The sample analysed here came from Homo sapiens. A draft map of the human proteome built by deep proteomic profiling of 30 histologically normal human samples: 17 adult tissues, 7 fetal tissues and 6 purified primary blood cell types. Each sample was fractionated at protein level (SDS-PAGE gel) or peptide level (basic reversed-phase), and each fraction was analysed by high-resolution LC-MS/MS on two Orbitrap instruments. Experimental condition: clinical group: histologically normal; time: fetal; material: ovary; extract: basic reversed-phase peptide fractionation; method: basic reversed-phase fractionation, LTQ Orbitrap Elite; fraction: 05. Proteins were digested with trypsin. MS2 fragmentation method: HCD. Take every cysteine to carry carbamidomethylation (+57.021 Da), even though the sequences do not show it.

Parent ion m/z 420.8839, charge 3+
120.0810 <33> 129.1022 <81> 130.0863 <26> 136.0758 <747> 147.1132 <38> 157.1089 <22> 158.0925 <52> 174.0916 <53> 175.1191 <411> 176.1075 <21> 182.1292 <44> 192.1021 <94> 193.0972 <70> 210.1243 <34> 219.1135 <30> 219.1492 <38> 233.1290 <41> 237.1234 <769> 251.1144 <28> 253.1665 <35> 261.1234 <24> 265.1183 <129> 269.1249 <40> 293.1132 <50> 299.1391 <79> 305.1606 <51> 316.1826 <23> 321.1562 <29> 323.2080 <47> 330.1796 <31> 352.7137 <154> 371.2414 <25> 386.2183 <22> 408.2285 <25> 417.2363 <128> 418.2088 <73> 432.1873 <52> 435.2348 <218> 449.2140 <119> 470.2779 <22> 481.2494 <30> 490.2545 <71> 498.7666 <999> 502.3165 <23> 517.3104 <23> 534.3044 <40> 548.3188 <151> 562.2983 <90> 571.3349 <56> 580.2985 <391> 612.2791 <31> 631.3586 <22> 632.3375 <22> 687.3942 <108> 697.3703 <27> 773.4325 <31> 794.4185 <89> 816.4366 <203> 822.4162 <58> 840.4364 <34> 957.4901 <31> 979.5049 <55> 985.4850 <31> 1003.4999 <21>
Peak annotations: 136.08 [immonium Y], 157.11 [y_1-18], 158.09 [y_1-17], 175.12 [y_1], 233.13 [int. PY-28], 237.12 [a_2], 261.12 [int. PY], 265.12 [b_2], 293.11 [int. YE], 321.16 [y_2-17], 352.71 [y_5^2+], 408.23 [y_6-18^2+], 417.24 [y_6^2+], 418.21 [y_3-17], 435.23 [y_3], 449.21 [int. YER], 490.25 [y_7-17^2+], 498.77 [y_7^2+], 548.32 [y_4], 562.30 [int. YERL], 580.30 [y_8^2+], 612.28 [int. YYER], 687.39 [y_5-17], 816.44 [y_6-17], 979.50 [y_7-17]
Candidates:
- TYYERLPYR (confident)
Mods: none
Precursor error: -0.0 ppm
Explained intensity: 77%
Cleavages seen: 7 of 8
From protein: CWF19-like protein 1 (CWF19L1, Q69YN2)
Residues: 200-208
Protein's organism: Homo sapiens
Stretches of unproven order: P7-Y8